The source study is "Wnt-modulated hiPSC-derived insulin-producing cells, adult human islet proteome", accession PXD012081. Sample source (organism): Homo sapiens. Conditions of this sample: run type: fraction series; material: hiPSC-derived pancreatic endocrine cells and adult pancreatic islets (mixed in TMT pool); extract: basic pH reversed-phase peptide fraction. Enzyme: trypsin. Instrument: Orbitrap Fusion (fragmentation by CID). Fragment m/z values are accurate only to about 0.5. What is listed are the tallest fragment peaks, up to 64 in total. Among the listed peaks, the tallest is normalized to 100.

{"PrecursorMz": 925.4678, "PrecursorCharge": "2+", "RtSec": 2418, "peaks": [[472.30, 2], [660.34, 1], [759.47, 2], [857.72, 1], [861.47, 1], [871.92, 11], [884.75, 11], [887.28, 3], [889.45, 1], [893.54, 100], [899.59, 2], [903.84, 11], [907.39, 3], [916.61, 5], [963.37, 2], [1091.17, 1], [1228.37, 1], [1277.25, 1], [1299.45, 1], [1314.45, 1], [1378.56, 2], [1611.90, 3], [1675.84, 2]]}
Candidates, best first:
1. [+229.1629]-LETSVQGGGGLAM[+15.9949]NDR (good)
PTMs: a TMT 6/10/11-plex tag on the N-terminus and oxidation on M13 | Molecular formula: C72[13C]4H129N22[15N]O28S | Monoisotopic mass: 1848.9203 Da | Explained intensity: 6% | Bonds covered: 5 of 15 | Organism: Homo sapiens | Neutral mass: 1848.921 Da | Order not shown by the fragments: L1-E2, T3-S4, G7-D15
Labelled peaks: 472.30 b2 | 660.34 b4 | 759.47 b5 | 887.28 b6 | 1675.84 b15